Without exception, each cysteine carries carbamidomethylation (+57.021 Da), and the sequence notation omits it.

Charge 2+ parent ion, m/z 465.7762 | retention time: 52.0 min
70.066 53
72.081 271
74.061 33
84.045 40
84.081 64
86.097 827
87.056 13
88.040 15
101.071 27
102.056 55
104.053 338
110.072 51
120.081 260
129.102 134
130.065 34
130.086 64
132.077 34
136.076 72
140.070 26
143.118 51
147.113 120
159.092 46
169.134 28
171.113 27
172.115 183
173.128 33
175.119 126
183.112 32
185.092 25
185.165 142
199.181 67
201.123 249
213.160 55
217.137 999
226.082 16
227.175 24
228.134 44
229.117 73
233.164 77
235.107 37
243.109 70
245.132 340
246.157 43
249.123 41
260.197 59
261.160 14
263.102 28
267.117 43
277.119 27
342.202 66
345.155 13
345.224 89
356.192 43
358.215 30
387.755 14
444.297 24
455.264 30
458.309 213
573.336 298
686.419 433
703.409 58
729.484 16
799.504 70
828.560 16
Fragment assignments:
175.12	y1
246.16	y2
345.22	y3
458.31	y4
573.34	y5
686.42	y6
799.50	y7
245.13	b2
358.22	b3
217.14	a2
143.12	internal-VA-CO
171.11	internal-VA
185.17	internal-IV-CO
199.18	internal-LL-CO
201.12	internal-LD-CO
213.16	internal-IV
227.18	internal-LL
229.12	internal-LD
342.20	internal-LLD
72.08	immonium V
86.10	immonium L/I
88.04	immonium D
104.05	immonium M
Sequence: MLLDIVAR
Confidence: high
Modified residues: none
Chemical formula: C41H75N11O11S
Calculated mass: 929.5368 Da
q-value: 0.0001
Protein: Heat shock protein 75 kDa, mitochondrial (PSYICH_LOCUS14607, A0A9P0D3U9)
Taxon: Psylliodes chrysocephalus
Residues whose order the peaks leave open: none

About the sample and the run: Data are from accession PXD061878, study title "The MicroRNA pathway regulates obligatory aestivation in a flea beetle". Organism of origin: Psylliodes chrysocephalus. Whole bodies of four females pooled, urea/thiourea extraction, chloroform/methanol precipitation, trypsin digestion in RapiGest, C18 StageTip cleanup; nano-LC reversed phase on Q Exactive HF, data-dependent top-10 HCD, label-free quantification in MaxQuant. Sample conditions: material: whole body, adult females (pool of 4). The digesting enzyme was trypsin. Method used for fragmentation: HCD.